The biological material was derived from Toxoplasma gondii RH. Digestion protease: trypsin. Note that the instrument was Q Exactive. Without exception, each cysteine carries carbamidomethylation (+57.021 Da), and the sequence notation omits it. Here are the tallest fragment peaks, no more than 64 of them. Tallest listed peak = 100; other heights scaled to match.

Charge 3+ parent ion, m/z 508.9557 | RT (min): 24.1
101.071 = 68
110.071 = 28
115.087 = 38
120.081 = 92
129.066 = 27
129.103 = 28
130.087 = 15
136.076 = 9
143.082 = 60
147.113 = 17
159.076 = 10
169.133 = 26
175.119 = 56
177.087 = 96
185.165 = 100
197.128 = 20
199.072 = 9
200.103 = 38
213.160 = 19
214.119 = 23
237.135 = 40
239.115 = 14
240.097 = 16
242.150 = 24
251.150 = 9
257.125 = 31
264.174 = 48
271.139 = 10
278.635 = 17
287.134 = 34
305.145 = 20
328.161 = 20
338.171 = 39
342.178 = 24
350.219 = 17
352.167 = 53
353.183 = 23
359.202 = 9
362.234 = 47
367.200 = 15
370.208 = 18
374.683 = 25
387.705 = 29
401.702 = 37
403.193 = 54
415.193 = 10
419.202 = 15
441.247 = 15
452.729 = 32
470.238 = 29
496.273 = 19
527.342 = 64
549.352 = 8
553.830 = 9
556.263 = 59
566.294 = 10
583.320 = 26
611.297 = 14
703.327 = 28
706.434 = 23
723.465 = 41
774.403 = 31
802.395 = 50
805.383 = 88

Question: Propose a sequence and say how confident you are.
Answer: {"FRDHFVPVPVRR": "confident"}

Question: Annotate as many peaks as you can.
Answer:
175.119,y1
527.342,y4
264.174,y4++
723.465,y6
362.234,y6++
553.830,y9++
419.202,b3
556.263,b4
278.635,b4++
703.327,b5
352.167,b5++
802.395,b6
401.702,b6++
706.434,y6-NH3
774.403,a6
549.352,PVPVR internal
110.071,Imm-H
120.081,Imm-F
Likely interfering peptide: AAAQQLQQSA, charge 2, m/z 508.26; its peaks: b2 143.082, y2 177.087, b3 214.119, y3 305.145, b4 342.178, b5 470.238, b6 583.320